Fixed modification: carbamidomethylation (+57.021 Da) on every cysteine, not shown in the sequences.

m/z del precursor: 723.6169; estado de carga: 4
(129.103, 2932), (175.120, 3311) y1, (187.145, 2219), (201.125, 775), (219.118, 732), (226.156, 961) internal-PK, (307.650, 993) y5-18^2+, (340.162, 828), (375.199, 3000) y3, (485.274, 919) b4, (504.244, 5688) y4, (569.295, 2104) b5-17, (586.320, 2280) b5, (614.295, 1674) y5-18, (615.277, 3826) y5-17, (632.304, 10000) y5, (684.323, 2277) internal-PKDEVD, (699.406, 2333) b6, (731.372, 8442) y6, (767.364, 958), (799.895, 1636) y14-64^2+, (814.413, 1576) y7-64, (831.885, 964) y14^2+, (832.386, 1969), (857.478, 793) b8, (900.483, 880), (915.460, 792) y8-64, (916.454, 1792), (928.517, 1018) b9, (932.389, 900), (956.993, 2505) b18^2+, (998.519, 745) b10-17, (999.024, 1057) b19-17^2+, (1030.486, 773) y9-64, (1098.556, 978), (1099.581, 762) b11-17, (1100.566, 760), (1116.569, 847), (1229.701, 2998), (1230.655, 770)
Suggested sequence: KQDITITGASTLPKDEVDTM(+15.99)VQEAER
Confidence in the match: very high, 99%
Alternative assignments: nothing close
Mods: oxidation on M20
Molecular formula: C120H203N33O47S
Calculated mass: 2890.4230 Da
Bonds covered: 12 of 25
Observed mass: 2890.438 Da

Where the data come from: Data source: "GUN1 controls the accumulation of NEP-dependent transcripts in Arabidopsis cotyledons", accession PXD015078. Sample species: Arabidopsis thaliana. Proteins were proteolysed with trypsin. Spectrometer: Q Exactive.